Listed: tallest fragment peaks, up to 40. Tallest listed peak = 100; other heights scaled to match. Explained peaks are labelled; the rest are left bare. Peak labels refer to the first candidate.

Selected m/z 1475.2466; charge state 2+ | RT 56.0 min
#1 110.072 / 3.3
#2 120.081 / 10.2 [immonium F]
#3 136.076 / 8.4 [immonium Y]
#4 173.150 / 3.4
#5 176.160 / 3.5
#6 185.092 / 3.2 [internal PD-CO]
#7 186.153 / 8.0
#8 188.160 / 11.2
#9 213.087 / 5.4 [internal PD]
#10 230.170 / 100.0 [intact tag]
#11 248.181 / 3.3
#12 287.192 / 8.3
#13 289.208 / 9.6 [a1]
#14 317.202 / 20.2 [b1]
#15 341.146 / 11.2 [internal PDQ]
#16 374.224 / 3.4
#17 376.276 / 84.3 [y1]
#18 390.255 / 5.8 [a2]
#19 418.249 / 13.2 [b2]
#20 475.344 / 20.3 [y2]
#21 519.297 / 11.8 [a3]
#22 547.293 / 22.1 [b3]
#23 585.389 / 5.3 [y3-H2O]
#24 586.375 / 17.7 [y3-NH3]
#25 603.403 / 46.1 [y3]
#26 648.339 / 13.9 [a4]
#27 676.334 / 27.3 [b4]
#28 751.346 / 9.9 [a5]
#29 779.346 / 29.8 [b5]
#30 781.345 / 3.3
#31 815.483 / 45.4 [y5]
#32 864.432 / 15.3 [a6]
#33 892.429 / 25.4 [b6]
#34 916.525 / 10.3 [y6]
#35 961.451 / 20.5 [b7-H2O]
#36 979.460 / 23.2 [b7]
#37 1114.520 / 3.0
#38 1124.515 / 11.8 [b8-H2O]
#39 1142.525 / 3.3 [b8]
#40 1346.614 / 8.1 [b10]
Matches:
- [TMT6plex]-STEECLSYFGVSETTGLTPDQVK[TMT6plex], 99%
Modified residues: a TMT 6/10/11-plex tag on the N-terminus and a TMT 6/10/11-plex tag on K23
Chemical formula: C123[13C]8H207N27[15N]2O45S
Calculated monoisotopic mass: 2948.4731 Da
Error: +1.9 ppm
Source protein: Sarcoplasmic/endoplasmic reticulum calcium ATPase 1 (Atp2a1, Q8R429)
Protein positions: 8-30
Taxon: Mus musculus

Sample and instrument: The biological material was derived from Mus musculus. Conditions of this sample: strain: C57BL/6 background; material: tibialis anterior muscle; health: mixed: healthy and Duchenne muscular dystrophy models; time: 80 weeks of age; multiplexed genotypes: wild type, mdx, mdx52 (3 mice each); fraction: IEF fraction 16. Proteins were subjected to digestion with trypsin. Recorded with HCD fragmentation (instrument: Q Exactive).